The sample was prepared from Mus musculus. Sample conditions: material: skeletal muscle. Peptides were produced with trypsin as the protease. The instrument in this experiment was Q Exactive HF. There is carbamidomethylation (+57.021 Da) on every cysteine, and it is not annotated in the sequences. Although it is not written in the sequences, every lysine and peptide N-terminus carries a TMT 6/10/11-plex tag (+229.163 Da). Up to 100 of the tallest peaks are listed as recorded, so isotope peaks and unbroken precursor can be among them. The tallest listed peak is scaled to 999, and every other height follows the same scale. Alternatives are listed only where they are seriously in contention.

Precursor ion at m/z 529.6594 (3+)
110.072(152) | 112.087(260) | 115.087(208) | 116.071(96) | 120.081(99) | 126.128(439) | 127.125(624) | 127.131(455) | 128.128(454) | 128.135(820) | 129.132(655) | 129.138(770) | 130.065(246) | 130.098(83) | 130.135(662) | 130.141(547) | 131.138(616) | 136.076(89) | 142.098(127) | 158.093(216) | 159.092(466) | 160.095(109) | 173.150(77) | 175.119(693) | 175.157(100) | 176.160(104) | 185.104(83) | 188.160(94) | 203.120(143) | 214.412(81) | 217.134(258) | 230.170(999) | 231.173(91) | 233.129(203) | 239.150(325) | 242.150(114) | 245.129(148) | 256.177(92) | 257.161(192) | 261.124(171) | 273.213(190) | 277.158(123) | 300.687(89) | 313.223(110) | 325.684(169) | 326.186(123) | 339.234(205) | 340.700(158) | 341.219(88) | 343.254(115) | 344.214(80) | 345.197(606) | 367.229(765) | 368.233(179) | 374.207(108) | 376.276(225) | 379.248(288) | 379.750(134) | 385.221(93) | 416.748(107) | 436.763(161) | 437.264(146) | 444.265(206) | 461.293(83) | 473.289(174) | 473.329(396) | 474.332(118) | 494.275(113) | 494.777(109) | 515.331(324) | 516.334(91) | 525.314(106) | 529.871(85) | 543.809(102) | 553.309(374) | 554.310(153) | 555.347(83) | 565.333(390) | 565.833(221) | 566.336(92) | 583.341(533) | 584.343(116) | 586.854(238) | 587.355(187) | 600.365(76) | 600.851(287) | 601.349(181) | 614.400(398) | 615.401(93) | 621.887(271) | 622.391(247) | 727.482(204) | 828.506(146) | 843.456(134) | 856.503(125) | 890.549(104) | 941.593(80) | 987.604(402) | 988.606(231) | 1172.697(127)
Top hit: DVRPYIVGAIVR
Confidence: high
Calculated monoisotopic mass: 1585.9507 Da | Bond coverage: 10 of 11 | Organism: Mus musculus | Measured neutral mass: 1585.956 Da
Peak annotations: intact tag (230.170), reporter (128.135), reporter (129.138), y1 (175.119), reporter (130.135), reporter (129.132), reporter (127.125), reporter (131.138), b1 (345.197), reporter (130.141), b3-17 (583.341), reporter (127.131), reporter (128.128), reporter (126.128), y9 (987.604), y6 (614.400), b8(2+) (565.333), y5 (515.331), b9(2+) (600.851), y11(2+) (621.887), imm R-17 (112.087), y11(2+) iso1 (622.391), y9 iso1 (988.606), b8(2+) iso1 (565.833), y1-17 (158.093), b2 (444.265), y7 (727.482), y2-17 (257.161), b9(2+) iso1 (601.349), b4-17(2+) (340.700), b5-17 (843.456), b3-17 iso1 (584.343), GAI internal (242.150), PYI internal (374.207), y8 (890.549), y6 iso1 (615.401), y2-18 (256.177), b8(2+) iso2 (566.336), intact tag iso1 (231.173), y5 iso1 (516.334), imm Y (136.076), b3(2+) (300.687), IVGA internal (341.219), b3 (600.365)